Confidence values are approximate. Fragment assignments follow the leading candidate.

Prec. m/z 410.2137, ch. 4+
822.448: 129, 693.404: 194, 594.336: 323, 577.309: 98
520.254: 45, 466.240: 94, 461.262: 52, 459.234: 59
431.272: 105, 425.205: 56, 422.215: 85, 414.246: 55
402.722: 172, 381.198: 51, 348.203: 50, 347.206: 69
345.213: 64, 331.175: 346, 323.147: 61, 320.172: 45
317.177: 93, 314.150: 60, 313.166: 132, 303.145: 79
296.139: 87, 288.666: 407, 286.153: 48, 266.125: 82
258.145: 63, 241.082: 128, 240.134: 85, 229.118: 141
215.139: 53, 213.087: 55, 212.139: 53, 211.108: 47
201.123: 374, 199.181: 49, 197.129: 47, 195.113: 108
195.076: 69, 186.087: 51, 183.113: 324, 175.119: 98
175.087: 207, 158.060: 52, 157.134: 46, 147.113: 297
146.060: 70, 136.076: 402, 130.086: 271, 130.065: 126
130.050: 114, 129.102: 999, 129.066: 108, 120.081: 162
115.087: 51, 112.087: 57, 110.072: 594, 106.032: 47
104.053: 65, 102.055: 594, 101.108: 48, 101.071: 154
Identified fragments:
ion	m/z
y1 +K	147.11
y3 +RQ	431.27
y4 +Y	594.34
y5 +V	693.40
y5++	347.21
y6 +E	822.45
y7++ +V	461.26
b2 +KW[Oxidation]	331.18
b3 +Q	459.23
y1-H2O	129.10
y1-NH3	130.09
y2-NH3	258.15
y3-NH3	414.25
y4-NH3	577.31
y6-H2O++	402.72
b2-H2O	313.17
b2-NH3	314.15
a1	101.11
Imm-Q	101.07
Imm-E	102.06
Imm-R-NH3	112.09
Imm-Y	136.08
Leading candidate: KW[Oxidation]QEEVEVYRQK, moderate
Precursor neutral mass: 1636.826 Da

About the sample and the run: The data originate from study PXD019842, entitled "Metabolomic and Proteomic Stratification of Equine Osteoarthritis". The sample was prepared from Equus caballus. Conditions of this sample: material: synovial fluid; extract: ProteoMiner depleted. Enzyme: trypsin. Instrument for these spectra: Q Exactive.